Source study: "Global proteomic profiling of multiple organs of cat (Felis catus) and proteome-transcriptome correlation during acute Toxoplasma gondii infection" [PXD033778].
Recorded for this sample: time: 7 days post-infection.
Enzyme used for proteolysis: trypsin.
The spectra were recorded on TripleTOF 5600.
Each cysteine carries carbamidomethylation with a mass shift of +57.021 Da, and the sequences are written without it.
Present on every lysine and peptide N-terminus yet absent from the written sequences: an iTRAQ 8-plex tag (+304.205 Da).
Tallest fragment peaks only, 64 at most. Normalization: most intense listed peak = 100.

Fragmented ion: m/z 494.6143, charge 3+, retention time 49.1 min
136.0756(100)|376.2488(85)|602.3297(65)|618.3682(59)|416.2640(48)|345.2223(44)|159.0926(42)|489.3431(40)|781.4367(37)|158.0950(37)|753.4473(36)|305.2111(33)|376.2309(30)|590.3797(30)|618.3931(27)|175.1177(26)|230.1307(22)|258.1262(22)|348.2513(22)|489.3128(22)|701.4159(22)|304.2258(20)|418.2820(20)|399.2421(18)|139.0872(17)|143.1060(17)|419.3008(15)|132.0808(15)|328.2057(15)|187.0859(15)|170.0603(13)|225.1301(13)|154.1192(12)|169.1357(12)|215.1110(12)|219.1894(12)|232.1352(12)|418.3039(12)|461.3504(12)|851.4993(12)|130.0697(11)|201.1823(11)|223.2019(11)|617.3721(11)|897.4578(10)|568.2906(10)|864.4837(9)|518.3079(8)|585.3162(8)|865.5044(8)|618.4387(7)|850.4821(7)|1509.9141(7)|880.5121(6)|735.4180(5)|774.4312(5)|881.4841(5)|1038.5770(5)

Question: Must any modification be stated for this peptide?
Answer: Negative.

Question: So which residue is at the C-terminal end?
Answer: Arginine [R].

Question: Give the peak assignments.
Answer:
m/z 175.1177: y1+
m/z 345.2223: y3+
m/z 416.2640: y4+
m/z 602.3297: y5+
m/z 701.4159: y6+
m/z 864.4837: y7+
m/z 376.2488: b1+
m/z 489.3431: b2+
m/z 618.3682: b3+
m/z 781.4367: b4+
m/z 880.5121: b5+
m/z 158.0950: y1-NH3+
m/z 215.1110: y2-NH3+
m/z 399.2421: y4-NH3+
m/z 585.3162: y5-NH3+
m/z 348.2513: a1+
m/z 590.3797: a3+
m/z 753.4473: a4+
m/z 136.0756: immonium Y
m/z 159.0926: immonium W
m/z 305.2111: cleaved tag

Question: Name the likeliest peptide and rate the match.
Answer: ALEYVWALGR
Confidence: 0.99

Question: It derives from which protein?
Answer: NTR domain-containing protein (ADAMTSL5, A0ABI8A4X0), residues 459 to 468.